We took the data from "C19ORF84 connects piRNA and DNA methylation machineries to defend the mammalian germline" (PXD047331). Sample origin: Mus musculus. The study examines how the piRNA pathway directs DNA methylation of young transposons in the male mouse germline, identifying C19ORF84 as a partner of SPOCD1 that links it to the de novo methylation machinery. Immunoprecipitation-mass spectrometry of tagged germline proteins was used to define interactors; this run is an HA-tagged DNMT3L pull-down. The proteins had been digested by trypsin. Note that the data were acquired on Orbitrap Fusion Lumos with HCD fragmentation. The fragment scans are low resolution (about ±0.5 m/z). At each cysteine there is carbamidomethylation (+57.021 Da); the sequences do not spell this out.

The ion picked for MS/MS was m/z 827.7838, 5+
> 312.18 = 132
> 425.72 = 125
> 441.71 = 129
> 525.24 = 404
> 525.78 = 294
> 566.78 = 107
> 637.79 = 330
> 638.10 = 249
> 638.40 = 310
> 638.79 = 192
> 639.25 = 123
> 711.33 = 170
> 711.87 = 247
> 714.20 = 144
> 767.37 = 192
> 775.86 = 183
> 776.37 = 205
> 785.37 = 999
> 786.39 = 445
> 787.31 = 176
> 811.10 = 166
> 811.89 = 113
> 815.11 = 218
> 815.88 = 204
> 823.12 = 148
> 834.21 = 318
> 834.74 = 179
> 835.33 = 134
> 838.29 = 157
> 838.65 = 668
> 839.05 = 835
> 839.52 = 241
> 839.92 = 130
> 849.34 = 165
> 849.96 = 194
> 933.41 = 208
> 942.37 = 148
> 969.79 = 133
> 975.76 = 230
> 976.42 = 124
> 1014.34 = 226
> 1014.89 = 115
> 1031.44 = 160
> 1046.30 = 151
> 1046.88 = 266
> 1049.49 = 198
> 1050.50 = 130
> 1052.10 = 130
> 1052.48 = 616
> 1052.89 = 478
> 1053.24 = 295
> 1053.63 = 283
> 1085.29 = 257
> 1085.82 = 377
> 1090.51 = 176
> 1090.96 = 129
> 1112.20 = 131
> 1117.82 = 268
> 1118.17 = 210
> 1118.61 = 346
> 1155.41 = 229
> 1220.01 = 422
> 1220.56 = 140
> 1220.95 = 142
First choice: GSGEKPASAPVDDTESLHSQGEEEFEM(ox)PQPPHGHVLHR
ID confidence: strong, 90%
Also possible: nothing close
PTMs: oxidation on M27; Monoisotopic mass: 4133.8773 Da; Explained intensity: 32%; Residues whose order the peaks leave open: G1-S8, T14-S19, Q20-E22, F25-M27, P28-Q29, P30-L36, H37-R38
Fragment matches: 312.18 = y2, 441.71 = b10^2+, 525.24 = y9^2+, 637.79 = y11^2+, 714.20 = b8, 767.37 = b9-H2O, 785.37 = b9, 786.39 = b9 iso1, 933.41 = b19^2+, 975.76 = y25^3+, 1049.49 = y9, 1050.50 = y9 iso1, 1052.48 = y27^3+, 1090.51 = b22^2+, 1117.82 = y29^3+, 1220.01 = b24^2+